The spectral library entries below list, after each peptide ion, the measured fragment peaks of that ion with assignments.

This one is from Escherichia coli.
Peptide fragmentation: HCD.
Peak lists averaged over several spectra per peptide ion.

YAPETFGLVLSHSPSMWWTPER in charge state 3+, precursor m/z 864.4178
183.150 20
185.165 20
186.124 14
197.129 18
199.108 40
199.180 7
201.123 12
207.114 36 = a2
211.145 26
212.103 15
215.140 36
217.082 11
217.135 53
226.119 43
227.103 62
228.134 13
229.155 57
230.114 19
233.129 11
233.166 7
235.108 15 = b2
244.130 97
261.124 16
270.181 6 = internal GLV
284.125 18
289.162 9
308.198 13
310.141 13
326.170 16
326.208 15
360.193 36
365.218 12
397.208 13
401.214 21 = y3
427.256 100
428.213 19
440.250 20
459.207 19
473.282 19
487.198 15
502.263 24 = y4
583.321 19
625.319 17
659.364 32
688.345 16 = y5
744.391 10
786.387 14 = y20^3
827.435 21
857.438 17
874.445 22
941.970 15 = y16^2
944.499 10
1015.504 13 = y17^2
1057.524 12 = y18-NH3^2
1066.023 26 = y18^2
1131.049 10
1144.575 13
1159.599 14
1179.071 17 = y20^2
1189.548 52 = y9
1276.587 30 = y10
1413.631 13 = y11
1500.671 19 = y12
1613.749 16 = y13
Match probability: 0.99

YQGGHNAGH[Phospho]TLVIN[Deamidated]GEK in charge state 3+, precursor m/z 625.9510
129.102 50 = y1-H2O
130.087 23 = y1-NH3
136.062 47
136.076 100 = imm. Y
147.113 37 = y1
152.057 14
157.134 25
166.061 2
167.056 3
169.134 4
171.113 5
173.128 6
175.119 27
181.097 37
185.129 11
195.088 6
201.124 2
204.134 5
209.103 6
215.140 5
218.150 3
225.043 10
227.040 4
235.119 8
239.095 18
240.134 2
241.092 7
258.145 8 = y2-H2O
261.126 8
275.103 9 = b2-NH3
276.156 5 = y2
292.130 13 = b2
295.104 5
299.062 5
301.058 5
301.130 3
302.098 3 = internal N[Deamidated]GE
333.177 23 = y3
341.194 4
345.225 3
428.036 8
430.193 3 = y4-H2O
448.204 32 = y4
503.218 9
508.004 7
528.335 16
533.599 4
555.288 3
559.760 5
561.289 14 = y5
567.828 8
576.836 53
585.840 2
587.327 4
616.811 6
660.358 8 = y6
714.305 6
735.368 3
743.876 10
773.439 8 = y7
785.333 3 = b8
856.477 10 = y8-H2O
937.391 6
1039.539 3
Match probability: 0.99